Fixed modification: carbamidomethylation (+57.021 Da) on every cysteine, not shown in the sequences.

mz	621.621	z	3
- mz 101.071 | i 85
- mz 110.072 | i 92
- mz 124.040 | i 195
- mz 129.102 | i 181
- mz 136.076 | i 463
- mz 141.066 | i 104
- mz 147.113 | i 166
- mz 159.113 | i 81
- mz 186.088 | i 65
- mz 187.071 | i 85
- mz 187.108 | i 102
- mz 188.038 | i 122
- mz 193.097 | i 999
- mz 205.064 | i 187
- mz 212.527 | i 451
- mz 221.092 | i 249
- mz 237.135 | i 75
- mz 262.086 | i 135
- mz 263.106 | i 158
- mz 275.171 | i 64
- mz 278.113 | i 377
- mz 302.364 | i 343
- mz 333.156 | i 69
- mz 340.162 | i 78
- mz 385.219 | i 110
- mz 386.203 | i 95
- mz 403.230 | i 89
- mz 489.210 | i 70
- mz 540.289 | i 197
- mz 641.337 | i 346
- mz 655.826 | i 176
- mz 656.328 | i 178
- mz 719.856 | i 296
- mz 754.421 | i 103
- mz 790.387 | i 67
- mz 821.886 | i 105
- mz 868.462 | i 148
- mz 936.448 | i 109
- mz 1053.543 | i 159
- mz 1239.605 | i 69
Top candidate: GYGM[Oxidation]GAAGEGQNITHQQK, 99%
Formula: C76H119N25O28S; Explained intensity: 73%; Bonds covered: 13 of 17; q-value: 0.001; Protein: Pyruvate dehydrogenase E1 component (aceE, A0A4V1ZI50); Residues: 399-416; Species: Legionella pneumophila; Observed mass: 1861.841 Da; Order not shown by the fragments: G1-Y2, G5-A6, G8-E9, G10-Q11
Fragment assignments: y1 147.113 | y2 275.171 | y3 403.230 | y4 540.289 | y5 641.337 | y6 754.421 | y7 868.462 | y9 1053.543 | y11 1239.605 | y12^2 655.826 | y14^2 719.856 | y16^2 821.886 | b2 221.092 | b3 278.113 | y1-H2O 129.102 | y3-H2O 385.219 | y3-NH3 386.203 | b6-CH4SO 489.210 | a2 193.097 | internal GQ 186.088 | internal GE 187.071 | internal GM[Oxidation] 205.064 | internal GM[Oxidation]G 262.086 | Q immonium 101.071 | H immonium 110.072 | Y immonium 136.076 | y12^2 iso1 656.328

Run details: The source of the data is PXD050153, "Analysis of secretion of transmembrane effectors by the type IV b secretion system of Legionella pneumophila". The specimen is from Legionella pneumophila. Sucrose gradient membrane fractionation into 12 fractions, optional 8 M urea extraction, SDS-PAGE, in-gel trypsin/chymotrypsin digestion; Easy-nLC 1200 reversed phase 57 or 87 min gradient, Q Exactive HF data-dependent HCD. Digest: trypsin. Note that fragmentation was by HCD.